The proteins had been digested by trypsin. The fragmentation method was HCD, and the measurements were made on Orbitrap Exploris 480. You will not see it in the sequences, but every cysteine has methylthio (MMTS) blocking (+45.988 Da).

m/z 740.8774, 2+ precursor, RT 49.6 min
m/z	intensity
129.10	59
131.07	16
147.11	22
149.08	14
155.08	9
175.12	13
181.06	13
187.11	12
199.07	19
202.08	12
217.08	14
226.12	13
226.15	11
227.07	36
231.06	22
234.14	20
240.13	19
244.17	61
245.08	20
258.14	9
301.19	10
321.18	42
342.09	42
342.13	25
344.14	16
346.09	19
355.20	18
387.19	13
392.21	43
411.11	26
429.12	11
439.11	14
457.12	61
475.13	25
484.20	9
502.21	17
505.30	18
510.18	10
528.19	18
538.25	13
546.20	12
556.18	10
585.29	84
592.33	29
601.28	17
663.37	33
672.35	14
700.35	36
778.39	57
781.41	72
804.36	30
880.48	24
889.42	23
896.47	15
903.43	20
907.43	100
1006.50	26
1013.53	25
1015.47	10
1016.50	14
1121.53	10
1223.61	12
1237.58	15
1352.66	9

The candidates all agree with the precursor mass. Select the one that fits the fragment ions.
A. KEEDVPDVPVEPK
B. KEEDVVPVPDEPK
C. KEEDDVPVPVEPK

B: KEEDVVPVPDEPK.

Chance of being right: 99%
Annotation:
mz,ion
585.29,y5
781.41,y7
244.17,y2
129.10,y1-H2O
700.35,b6
342.13,int PDE
880.48,y8
147.11,y1
240.13,b2-H2O
355.20,y3-H2O
601.28,b5
502.21,b4
344.14,int EDV
896.47,b8
672.35,a6
538.25,int PVPDE
387.19,b3
1223.61,y11
226.15,y2-H2O
1352.66,y12
484.20,b4-H2O
258.14,b2